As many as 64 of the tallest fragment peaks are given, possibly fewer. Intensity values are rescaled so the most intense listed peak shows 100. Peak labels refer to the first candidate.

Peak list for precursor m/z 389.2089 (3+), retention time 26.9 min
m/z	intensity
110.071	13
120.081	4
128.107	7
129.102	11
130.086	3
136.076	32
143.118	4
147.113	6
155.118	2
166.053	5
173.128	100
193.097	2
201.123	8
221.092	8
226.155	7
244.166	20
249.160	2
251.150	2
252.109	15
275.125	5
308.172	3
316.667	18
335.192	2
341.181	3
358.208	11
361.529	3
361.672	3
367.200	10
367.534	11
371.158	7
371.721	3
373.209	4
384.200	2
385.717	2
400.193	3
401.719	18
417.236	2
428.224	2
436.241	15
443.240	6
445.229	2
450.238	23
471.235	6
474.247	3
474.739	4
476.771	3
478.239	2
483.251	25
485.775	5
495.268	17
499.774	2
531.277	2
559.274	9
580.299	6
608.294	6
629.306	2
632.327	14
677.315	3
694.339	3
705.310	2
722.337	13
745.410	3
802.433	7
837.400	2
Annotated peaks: y1 +K (147.11), y2 +P (244.17), y3 +N (358.21), y4 +H (495.27), y5 +H (632.33), y5²⁺ (316.67), y6 +L (745.41), y6²⁺ (373.21), y7 +G (802.43), y7²⁺ (401.72), y8²⁺ +Y (483.25), b2 +SI (201.12), y1-H2O (129.10), y1-NH3 (130.09), y2-H2O (226.16), y3-NH3 (341.18), y4-NH3 (478.24), y8-NH3²⁺ (474.74), y9-NH3²⁺ (531.28), a2 (173.13), internal YG-CO (193.10), internal YG (221.09), internal LH (251.15), internal HN (252.11), internal HH (275.13), internal GLH (308.17), internal GLHH (445.23), internal YGLH (471.24), imm H (110.07), imm Y (136.08)
ID: SIYGLHHNPK, 0.99
Modifications: none; Precursor error: +0.8 ppm; Matched intensity: 68%; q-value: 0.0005; Order not fixed by the main ion series: S1-I2

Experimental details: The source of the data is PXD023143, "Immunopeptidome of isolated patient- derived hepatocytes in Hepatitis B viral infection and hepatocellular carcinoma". Sample from Homo sapiens. Sample conditions: extract: HLA-I bound peptides (immunoprecipitation). No protease step here; the peptides were measured undigested. Instrument and fragmentation method: Orbitrap Fusion Lumos, HCD.